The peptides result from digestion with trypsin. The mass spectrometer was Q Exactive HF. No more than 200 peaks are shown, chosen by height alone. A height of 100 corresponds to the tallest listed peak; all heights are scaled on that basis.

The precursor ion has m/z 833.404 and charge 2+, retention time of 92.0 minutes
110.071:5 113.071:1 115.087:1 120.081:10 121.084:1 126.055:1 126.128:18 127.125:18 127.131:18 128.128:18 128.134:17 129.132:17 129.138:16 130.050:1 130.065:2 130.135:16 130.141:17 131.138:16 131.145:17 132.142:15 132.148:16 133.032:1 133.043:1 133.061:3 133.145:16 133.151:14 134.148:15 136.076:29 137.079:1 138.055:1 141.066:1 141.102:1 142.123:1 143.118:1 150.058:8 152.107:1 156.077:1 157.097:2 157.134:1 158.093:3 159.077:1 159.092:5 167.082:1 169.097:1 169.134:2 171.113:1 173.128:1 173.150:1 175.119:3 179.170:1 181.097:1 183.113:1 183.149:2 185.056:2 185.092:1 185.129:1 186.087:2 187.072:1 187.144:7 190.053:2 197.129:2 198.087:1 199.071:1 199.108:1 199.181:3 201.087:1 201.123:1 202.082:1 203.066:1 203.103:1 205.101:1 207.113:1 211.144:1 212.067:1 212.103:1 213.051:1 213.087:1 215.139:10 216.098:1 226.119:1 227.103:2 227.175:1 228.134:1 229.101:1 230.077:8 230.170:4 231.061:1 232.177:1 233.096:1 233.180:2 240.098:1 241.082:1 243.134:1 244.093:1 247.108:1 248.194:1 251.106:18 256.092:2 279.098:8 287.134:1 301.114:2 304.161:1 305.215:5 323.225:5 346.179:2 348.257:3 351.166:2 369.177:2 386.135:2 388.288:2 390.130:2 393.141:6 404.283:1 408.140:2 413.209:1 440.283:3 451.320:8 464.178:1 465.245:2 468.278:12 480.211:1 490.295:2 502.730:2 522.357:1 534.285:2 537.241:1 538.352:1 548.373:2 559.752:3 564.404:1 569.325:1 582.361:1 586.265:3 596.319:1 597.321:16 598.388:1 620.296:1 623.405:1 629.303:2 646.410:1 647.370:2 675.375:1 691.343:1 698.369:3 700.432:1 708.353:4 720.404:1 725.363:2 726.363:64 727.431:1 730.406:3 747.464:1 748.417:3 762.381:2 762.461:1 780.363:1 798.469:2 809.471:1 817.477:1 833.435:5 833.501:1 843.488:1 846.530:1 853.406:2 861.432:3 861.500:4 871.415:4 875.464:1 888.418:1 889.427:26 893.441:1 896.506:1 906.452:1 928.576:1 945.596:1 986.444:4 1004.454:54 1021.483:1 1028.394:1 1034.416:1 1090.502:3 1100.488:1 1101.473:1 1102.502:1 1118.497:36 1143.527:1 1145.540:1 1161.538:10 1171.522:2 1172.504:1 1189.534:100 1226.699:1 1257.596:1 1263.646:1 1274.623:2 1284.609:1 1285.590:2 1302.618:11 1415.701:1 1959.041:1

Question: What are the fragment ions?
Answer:
- 150.058: y1 +M
- 251.106: y2 +T
- 468.278: b1 +(+304.21)-Y
- 597.321: b2 +E
- 726.363: b3 +E
- 889.427: b4 +Y
- 1004.454: b5 +D
- 1118.497: b6 +N
- 1189.534: b7 +A
- 1302.618: b8 +I
- 1415.701: b9 +I
- 233.096: y2-H2O
- 346.179: y3-H2O
- 708.353: b3-H2O
- 871.415: b4-H2O
- 986.444: b5-H2O
- 1100.488: b6-H2O
- 1101.473: b6-NH3
- 1171.522: b7-H2O
- 1172.504: b7-NH3
- 1284.609: b8-H2O
- 1285.590: b8-NH3
- 440.283: a1
- 569.325: a2
- 698.369: a3
- 861.432: a4
- 1090.502: a6
- 1161.538: a7
- 1274.623: a8
- 157.134: internal AI-CO
- 158.093: internal NA-CO
- 185.129: internal AI
- 186.087: internal NA
- 187.144: internal IT-CO
- 197.129: internal IT-H2O
- 199.181: internal II-CO
- 202.082: internal DN-CO
- 215.139: internal IT
- 227.175: internal II
- 230.077: internal DN
- 279.098: internal YD
- 301.114: internal DNA
- 390.130: internal EYD-H2O
- 393.141: internal YDN
- 408.140: internal EYD
- 464.178: internal YDNA
- 136.076: immonium Y
- 305.215: intact tag
- 126.128: tag reporter
- 127.125: tag reporter
- 127.131: tag reporter
- 128.128: tag reporter
- 128.134: tag reporter
- 129.132: tag reporter
- 129.138: tag reporter
- 130.135: tag reporter
- 130.141: tag reporter
- 131.138: tag reporter
- 131.145: tag reporter
- 132.142: tag reporter
- 132.148: tag reporter
- 133.145: tag reporter
- 133.151: tag reporter
- 134.148: tag reporter
- 137.079: immonium Y+i

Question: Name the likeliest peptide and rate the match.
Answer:
- (+304.21)-YEEYDNAIITM | 99%